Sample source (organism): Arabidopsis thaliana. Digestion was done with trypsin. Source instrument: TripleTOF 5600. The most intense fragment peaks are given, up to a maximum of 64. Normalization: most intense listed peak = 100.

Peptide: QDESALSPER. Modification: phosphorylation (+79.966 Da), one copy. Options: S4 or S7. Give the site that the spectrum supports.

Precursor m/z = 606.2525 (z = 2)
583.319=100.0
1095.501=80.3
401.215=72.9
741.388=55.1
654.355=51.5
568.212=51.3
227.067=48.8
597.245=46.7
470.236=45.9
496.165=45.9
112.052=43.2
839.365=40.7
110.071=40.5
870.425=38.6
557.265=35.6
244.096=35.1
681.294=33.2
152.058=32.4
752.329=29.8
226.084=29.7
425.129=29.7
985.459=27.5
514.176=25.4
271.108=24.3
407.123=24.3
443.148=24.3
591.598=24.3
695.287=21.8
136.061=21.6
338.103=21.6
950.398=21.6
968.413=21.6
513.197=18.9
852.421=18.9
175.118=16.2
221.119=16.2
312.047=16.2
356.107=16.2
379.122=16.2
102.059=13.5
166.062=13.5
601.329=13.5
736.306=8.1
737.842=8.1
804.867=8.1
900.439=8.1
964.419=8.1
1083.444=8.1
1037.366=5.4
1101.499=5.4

There is a fit between y4 at 568.212, y5 at 681.294 and y6 at 752.329 and S7, and none between y4 at 568.212, y5 at 681.294 and y6 at 752.329 and S4. The residue carrying it is S7: QDESALS(+79.97)PER.

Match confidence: 99%
Peak annotations: 175.118 = y1, 226.084 = b2-H2O, 227.067 = b2-NH3, 244.096 = b2, 356.107 = b3-NH3, 401.215 = y3, 443.148 = b4-NH3, 470.236 = y4-H3PO4, 513.197 = b5-H2O, 514.176 = b5-NH3, 557.265 = precursor-H3PO4^2, 568.212 = y4, 583.319 = y5-H3PO4, 597.245 = precursor-H2O^2, 654.355 = y6-H3PO4, 681.294 = y5, 741.388 = y7-H3PO4, 752.329 = y6, 839.365 = y7, 870.425 = y8-H3PO4, 950.398 = y8-H2O, 968.413 = y8, 985.459 = y9-H3PO4, 1037.366 = b9, 1083.444 = y9